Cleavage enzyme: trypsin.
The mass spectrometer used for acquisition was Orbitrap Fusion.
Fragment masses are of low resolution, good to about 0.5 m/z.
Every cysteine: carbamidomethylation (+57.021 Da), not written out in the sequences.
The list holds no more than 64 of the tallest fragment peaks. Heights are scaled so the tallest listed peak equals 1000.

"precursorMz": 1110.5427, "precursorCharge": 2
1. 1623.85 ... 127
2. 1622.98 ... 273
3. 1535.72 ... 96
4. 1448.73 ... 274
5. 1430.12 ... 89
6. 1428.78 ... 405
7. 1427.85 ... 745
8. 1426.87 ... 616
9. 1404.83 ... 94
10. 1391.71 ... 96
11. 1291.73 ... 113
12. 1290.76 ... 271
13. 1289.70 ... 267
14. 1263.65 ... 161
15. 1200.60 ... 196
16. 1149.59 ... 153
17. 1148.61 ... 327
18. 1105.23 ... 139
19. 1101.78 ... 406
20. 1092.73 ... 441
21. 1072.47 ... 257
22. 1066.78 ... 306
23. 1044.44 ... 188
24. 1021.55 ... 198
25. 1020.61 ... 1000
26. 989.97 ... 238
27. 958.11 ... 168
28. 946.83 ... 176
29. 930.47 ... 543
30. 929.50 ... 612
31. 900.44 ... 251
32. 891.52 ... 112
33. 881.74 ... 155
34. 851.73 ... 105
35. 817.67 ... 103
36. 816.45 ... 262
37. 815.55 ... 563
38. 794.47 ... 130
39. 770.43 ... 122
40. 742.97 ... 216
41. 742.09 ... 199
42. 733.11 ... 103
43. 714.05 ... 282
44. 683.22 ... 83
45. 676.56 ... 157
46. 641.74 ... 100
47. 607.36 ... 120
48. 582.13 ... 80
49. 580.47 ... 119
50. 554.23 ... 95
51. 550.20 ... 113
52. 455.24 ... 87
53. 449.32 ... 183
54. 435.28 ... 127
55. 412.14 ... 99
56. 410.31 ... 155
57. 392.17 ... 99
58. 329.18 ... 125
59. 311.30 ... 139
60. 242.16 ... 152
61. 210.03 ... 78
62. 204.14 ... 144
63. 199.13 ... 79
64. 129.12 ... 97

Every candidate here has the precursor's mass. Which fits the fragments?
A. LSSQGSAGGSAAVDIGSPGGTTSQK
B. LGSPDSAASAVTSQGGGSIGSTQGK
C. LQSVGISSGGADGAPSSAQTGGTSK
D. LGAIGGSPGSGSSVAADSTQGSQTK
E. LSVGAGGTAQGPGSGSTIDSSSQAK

Answer: C
Count of matched b and y ions: 0 for A, 3 for B, 16 for C, 3 for D and 2 for E.

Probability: 99%
Peak identities: 129.12 is y(1)-H2O; 242.16 is b(2); 311.30 is b(3)-H2O; 329.18 is b(3); 392.17 is y(4); 410.31 is b(4)-H2O; 449.32 is y(5); 550.20 is y(6); 580.47 is b(6)-H2O; 929.50 is a(11); 989.97 is y(23)²⁺; 1020.61 is y(11); 1021.55 is y(11) iso1; 1072.47 is b(12); 1101.78 is p-H2O²⁺; 1148.61 is y(13); 1149.59 is y(13) iso1; 1200.60 is b(14); 1263.65 is y(14); 1391.71 is y(16); 1448.73 is y(17); 1535.72 is y(18)